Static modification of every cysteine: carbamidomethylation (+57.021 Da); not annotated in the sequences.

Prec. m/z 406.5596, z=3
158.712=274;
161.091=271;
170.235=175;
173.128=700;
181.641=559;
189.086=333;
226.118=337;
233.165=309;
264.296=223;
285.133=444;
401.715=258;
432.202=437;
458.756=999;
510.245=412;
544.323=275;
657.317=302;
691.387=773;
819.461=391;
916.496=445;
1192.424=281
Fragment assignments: y_4 at 544.323 | y_5 at 691.387 | y_6 at 819.461 | y_7 at 916.496 | y_7(2+) at 458.756 | b_2 at 189.086 | y_6-NH3(2+) at 401.715 | b_6-NH3 at 657.317 | a_2 at 161.091 | PQ internal at 226.118 | FH internal at 285.133 | FHF internal at 432.202 | PQFH internal at 510.245
Peptide call: TSIPQFHFLK (99%)
PTMs: none
Theoretical neutral mass: 1216.6604 Da
Error: -2.8 ppm
Backbone bonds with an ion: 5 of 9
From protein: Glucosidase 2 subunit alpha (ROT2, P38138)
Taxon: Saccharomyces cerevisiae

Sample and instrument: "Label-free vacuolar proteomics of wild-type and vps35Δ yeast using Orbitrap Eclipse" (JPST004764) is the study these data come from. The sample comes from Saccharomyces cerevisiae. The protein sample was treated with trypsin for digestion. Spectra from Orbitrap Eclipse, fragmentation method HCD.